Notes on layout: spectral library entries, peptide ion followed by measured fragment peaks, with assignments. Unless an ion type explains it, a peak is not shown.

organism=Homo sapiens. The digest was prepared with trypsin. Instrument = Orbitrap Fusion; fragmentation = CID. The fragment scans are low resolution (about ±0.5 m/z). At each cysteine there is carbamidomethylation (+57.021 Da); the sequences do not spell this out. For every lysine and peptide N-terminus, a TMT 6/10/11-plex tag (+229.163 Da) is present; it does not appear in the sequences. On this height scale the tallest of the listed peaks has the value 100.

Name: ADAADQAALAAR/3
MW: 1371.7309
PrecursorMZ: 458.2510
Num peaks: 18
246.10 13 y2
317.26 23 y3
350.89 6 y7++
401.23 19 b6++
427.82 9 b7-H2O++
430.30 27 y4
431.23 7 y4 iso1
436.83 100 b7++
472.39 47 b8++
501.35 49 y5
502.35 6 y5 iso1
528.91 31 b9++
558.35 11 b4
564.24 33 b10++
572.32 18 y6
599.83 7 b11++
673.45 7 b5
801.41 4 b6
Assignment confidence: 99%

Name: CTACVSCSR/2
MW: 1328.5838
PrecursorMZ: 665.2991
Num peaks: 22
262.24 9 y2
362.23 12 a1
390.20 30 b1
491.29 19 b2
509.21 18 y4
562.30 22 b3
563.28 11 b3 iso1
608.30 10 y5
656.58 100 precursor-H2O++
722.36 34 b4
723.33 14 b4 iso1
768.32 17 y6
793.42 10 a5
821.45 44 b5
822.46 17 b5 iso1
839.32 18 y7
908.48 30 b6
909.49 18 b6 iso1
940.41 49 y8
941.45 32 y8 iso1
1068.50 13 b7
1155.51 15 b8
Assignment confidence: 99%

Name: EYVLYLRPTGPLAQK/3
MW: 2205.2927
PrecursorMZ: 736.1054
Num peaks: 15
376.35 30 y1
504.37 20 y2
522.29 23 b2
575.41 25 y3
584.10 52 b7++
621.36 59 b3
702.57 22 b10-H2O++
716.48 31 b4-H2O
730.25 15 precursor-H2O+++
793.75 75 y12++
897.51 32 b5
898.49 21 b5 iso1
924.82 100 y14++
1040.69 61 y8
1041.64 30 y8 iso1
Assignment confidence: 99%

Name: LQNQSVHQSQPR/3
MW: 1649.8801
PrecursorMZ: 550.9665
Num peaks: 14
272.21 11 y2
343.28 11 b1
376.66 50 y6++
487.32 55 y4
519.05 100 b7++
582.97 34 b8++
615.42 56 y5
616.29 22 y5 iso1
752.38 50 y6
753.51 27 y6 iso1
800.44 16 b5
851.45 12 y7
899.52 33 b6
900.50 13 b6 iso1
Assignment confidence: 99%

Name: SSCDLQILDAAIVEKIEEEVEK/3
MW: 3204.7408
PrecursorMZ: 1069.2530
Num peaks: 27
376.25 19 y1 or a2
604.49 17 y3
679.35 55 b4
731.57 25 y8++
792.35 11 b5
862.47 12 y5
920.57 23 b6
937.80 14 y12++
973.40 100 y13++
991.55 19 y6
992.41 12 y6 iso1
1016.46 14 b7-NH3
1033.47 28 b7
1034.42 15 b7 iso1
1042.86 12 b15-H2O++
1051.75 37 b15++
1104.62 14 y7
1105.62 12 y7 iso1
1108.29 24 b16++
1143.90 13 y16++
1172.99 24 b17++
1237.64 22 b18++
1261.65 33 b9
1262.77 28 b9 iso1
1264.59 60 y18++
1302.11 19 b19++
1415.98 35 b21++
Assignment confidence: 99%

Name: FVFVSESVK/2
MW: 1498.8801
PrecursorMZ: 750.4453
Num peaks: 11
476.31 37 b2
562.41 37 y3
623.47 59 b3
722.57 100 b4
723.43 54 b4 iso1
778.65 80 y5
877.60 54 y6
878.56 38 y6 iso1
1024.66 73 y7
1025.63 57 b7
1123.77 41 y8
Assignment confidence: 99%